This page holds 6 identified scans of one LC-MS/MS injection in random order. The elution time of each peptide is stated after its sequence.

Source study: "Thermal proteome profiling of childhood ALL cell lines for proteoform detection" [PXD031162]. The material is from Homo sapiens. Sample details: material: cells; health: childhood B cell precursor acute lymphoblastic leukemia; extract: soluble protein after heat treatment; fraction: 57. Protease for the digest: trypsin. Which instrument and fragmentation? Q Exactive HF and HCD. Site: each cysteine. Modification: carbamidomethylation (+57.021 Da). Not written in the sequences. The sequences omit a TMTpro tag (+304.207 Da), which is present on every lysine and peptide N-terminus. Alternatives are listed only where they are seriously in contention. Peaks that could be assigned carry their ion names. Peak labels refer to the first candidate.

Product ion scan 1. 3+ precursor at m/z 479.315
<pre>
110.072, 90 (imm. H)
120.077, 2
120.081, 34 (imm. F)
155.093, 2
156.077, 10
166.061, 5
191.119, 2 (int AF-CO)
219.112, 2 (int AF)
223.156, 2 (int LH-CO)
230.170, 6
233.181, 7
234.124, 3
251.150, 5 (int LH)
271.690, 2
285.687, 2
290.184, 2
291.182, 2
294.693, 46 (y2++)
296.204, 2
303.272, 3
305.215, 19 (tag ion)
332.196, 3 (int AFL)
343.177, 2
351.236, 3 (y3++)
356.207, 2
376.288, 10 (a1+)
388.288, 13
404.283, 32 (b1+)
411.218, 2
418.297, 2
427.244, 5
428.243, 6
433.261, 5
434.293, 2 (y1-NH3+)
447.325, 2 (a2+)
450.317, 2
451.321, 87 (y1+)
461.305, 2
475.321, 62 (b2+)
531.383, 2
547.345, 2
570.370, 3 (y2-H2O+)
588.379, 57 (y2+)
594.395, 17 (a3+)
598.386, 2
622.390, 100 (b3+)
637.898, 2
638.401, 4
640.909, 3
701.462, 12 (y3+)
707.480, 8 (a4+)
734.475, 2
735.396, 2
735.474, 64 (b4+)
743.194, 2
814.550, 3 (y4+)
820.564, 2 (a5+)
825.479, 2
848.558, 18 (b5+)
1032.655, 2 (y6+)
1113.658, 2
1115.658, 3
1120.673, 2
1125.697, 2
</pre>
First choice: VAFLLHK - confident, 98%
Retention time: 42.3 min

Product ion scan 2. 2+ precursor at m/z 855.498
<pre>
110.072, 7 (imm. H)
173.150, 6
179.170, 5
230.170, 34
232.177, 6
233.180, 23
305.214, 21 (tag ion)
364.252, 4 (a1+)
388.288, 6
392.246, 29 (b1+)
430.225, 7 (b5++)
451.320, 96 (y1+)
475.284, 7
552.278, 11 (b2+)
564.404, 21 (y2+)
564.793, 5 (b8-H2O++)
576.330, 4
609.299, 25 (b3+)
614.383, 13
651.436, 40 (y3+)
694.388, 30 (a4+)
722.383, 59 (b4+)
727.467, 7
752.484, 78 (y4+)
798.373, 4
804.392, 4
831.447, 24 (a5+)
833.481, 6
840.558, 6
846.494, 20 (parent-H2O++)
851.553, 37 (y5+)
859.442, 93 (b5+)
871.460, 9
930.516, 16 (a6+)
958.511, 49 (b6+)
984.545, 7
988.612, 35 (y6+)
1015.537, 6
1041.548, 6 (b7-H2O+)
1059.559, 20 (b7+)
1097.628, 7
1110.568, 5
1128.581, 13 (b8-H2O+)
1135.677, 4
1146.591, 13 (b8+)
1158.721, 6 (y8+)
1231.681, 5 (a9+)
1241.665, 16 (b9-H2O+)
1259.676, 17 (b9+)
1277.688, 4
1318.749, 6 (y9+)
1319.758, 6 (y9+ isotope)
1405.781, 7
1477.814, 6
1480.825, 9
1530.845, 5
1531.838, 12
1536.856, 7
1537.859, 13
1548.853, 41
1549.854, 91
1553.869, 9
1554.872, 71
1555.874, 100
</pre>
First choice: SCGLHVTSIK - confident, 99%
Retention time: 29.8 min

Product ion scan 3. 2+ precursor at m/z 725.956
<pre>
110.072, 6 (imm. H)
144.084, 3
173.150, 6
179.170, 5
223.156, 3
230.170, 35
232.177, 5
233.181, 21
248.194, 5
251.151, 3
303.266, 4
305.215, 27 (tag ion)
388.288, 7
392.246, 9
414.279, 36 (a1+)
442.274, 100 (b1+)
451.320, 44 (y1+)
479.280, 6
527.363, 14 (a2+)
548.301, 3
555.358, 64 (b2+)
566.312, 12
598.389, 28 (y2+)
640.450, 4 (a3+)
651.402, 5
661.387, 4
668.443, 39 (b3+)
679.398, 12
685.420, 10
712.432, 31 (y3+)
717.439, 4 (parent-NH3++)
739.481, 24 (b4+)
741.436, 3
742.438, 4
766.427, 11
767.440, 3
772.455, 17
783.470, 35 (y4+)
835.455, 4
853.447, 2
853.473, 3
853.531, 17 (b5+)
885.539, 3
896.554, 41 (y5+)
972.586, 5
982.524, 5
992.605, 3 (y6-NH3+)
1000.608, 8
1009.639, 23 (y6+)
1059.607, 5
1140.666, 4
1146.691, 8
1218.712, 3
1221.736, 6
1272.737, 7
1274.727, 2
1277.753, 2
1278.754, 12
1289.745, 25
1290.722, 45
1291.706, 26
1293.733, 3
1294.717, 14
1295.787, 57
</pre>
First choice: HILANFK - confident, 99%
Probably mixed in: SSSISSFK (2+, m/z 725.92): b2+ 479.28, b3+ 566.31, b4+ 679.40, y3+ 685.42, b5+ 766.43, y4+ 772.46, y5+ 885.54, y7+ 1059.61
Retention time: 33.9 min

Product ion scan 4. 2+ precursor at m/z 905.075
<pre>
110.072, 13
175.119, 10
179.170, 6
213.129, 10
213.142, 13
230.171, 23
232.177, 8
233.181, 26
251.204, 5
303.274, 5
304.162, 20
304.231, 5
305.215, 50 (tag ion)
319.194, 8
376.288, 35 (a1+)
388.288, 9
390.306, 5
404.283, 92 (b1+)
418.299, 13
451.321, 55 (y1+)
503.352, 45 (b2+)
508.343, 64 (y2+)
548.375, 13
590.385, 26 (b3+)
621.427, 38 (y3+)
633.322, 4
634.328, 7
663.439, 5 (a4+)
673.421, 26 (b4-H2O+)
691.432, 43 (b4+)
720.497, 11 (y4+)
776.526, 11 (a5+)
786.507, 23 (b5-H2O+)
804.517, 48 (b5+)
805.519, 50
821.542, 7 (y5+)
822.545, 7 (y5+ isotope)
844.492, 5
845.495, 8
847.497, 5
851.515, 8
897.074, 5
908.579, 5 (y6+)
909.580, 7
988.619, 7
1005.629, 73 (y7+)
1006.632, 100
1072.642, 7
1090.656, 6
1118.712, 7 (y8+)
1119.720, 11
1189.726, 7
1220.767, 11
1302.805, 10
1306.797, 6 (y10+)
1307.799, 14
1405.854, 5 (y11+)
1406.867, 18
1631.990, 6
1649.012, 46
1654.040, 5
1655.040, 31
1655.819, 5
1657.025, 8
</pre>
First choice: VVSTLPSTVLGK - confident, 99%
Retention time: 48.1 min

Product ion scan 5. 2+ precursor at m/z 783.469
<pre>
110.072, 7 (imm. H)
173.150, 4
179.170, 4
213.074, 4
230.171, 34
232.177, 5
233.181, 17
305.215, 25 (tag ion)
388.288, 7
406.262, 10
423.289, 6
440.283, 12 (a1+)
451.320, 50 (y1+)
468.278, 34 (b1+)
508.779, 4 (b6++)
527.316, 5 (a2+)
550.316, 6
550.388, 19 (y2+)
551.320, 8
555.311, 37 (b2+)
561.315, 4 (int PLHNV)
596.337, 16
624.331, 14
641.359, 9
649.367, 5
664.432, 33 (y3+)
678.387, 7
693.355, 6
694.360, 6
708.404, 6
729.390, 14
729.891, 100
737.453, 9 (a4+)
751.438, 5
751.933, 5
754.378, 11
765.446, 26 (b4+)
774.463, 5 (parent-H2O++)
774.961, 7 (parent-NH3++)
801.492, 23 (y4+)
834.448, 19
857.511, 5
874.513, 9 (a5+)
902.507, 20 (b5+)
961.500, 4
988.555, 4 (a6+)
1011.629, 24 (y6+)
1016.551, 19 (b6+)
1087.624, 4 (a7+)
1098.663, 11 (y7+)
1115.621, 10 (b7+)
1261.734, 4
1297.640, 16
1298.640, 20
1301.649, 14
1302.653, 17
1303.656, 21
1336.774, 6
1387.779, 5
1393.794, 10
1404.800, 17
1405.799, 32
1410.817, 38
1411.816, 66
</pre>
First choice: YSPLHNVK - confident, 99%
Retention time: 28.1 min

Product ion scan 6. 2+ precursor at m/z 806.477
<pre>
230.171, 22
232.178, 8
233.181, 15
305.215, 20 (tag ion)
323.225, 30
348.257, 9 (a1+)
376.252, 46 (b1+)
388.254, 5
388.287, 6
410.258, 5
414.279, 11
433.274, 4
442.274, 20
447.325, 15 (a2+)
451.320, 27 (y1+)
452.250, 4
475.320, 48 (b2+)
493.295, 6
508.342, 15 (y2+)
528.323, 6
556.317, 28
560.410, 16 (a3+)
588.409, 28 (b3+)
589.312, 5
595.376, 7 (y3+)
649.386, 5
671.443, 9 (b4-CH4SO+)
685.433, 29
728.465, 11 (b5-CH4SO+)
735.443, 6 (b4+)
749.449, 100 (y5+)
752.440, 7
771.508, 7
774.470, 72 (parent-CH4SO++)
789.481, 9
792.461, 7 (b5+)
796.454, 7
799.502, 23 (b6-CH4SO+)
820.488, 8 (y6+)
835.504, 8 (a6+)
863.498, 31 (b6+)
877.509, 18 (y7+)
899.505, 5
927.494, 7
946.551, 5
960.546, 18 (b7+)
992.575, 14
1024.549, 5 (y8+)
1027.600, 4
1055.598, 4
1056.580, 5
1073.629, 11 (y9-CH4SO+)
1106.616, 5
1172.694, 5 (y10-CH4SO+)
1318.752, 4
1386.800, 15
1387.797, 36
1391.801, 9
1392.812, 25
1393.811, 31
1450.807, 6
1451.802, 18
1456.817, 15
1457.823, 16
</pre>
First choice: AVIM(+15.99)GAPGSGK - confident, 99%
Retention time: 31.0 min